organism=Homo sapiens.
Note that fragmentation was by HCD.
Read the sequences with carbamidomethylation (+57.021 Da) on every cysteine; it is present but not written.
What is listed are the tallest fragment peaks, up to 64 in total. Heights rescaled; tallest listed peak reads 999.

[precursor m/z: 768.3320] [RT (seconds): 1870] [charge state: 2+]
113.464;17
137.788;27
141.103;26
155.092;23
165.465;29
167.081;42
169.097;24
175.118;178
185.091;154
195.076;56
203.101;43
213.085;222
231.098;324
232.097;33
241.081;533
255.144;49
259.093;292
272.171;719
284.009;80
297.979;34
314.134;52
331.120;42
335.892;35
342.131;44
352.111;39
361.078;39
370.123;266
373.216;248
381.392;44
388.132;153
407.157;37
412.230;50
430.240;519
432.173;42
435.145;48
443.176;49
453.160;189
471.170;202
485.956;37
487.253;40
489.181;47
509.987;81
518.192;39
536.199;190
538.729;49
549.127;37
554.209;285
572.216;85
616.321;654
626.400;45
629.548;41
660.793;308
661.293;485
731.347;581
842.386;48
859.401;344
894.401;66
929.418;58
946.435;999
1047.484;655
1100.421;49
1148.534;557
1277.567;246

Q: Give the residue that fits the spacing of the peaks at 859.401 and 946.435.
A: The gap comes to 87.034. The residue that fits is serine (S), residue mass 87.032.

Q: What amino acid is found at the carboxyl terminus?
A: It is arginine (R).

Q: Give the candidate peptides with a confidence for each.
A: EEETTSQDWGTPR [firm]

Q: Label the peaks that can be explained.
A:
  946.435 y8
  272.171 y2
  1047.484 y9
  616.321 y5
  731.347 y6
  1148.534 y10
  241.081 b2-18
  430.240 y4
  859.401 y7
  231.098 a2
  259.093 b2
  370.123 b3-18
  373.216 y3
  1277.567 y11
  471.170 b4-18
  175.118 y1
  185.091 int TT-18
  388.132 b3
  572.216 b5-18
  929.418 y8-17
  412.230 y4-18
  255.144 y2-17
  842.386 y7-17
  489.181 b4
  203.101 int TT
  432.173 int TSQD

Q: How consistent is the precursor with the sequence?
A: Calculated m/z 768.3341 implies an error of -2.7 ppm.